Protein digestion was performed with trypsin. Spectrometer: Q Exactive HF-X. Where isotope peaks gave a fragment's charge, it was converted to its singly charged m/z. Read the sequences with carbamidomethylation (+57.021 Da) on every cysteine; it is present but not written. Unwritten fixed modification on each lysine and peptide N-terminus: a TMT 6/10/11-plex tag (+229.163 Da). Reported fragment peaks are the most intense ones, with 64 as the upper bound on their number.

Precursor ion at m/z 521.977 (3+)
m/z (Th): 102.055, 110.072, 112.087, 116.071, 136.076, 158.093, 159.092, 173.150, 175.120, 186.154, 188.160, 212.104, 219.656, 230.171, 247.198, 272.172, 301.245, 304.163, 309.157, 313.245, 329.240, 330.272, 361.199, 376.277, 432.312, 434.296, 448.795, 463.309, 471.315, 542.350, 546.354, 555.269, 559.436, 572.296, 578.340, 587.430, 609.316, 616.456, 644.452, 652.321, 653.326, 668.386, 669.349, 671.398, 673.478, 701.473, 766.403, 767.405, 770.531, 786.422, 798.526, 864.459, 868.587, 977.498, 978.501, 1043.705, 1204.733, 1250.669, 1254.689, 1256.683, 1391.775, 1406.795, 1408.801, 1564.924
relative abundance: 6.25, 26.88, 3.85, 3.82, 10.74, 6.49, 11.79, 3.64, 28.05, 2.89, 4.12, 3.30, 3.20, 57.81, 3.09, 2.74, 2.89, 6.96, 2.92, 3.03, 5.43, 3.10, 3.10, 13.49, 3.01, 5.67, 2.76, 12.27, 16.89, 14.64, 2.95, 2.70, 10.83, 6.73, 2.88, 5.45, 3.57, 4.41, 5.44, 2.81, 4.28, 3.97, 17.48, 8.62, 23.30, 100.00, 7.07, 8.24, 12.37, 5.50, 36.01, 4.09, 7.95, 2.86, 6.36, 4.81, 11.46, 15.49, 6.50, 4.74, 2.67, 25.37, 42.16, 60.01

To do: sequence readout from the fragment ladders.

The neutral mass calculated from the precursor m/z 521.977 and charge 3+ is 1562.909 Da.

Stepping through the y ions from the C-terminus, beginning from water plus a proton (19.018):
y1 175.120: +156.102 = R
y2 361.199: +186.079 = W
y4 572.296: +211.097 = possibly N + P
y5 669.349: +97.053 = P
y6 766.403: +97.054 = P
y(n) 977.498: +211.095 = possibly N + P
Last y ion to whole peptide (MH+): 586.42 = K(+229.16) with the terminal +229.16

The b series is read from the N-terminus and starts from a proton (1.007):
b1 587.430: +586.423 = K(+229.16) with the terminal +229.16
b2 644.452: +57.022 = G
b3 701.473: +57.021 = G
b4 798.526: +97.053 = P

Reading, N- to C-terminus: KGGPPP[211.097 Da]WR (unresolved stretches are given as masses).

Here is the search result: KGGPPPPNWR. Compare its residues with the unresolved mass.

211.097 = PN (calculated 211.096)
Whole peptide: calculated 1562.909 Da, measured 1562.909.

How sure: confident
Peak assignments:
b3 701.473
cleaved tag 230.171
b4 798.526
y1 175.120
a3 673.478
y5 669.349
a4 770.531
imm(W) 159.092
a1 559.436
y6 766.403
y4 572.296
y1-NH3 158.093
b1 587.430
b2 644.452
a2 616.456
imm(R-NH3) 112.087
internal-GGP 212.104
y2 361.199
internal-PPN 309.157
y9 977.498
y5-NH3 652.321
y4-NH3 555.269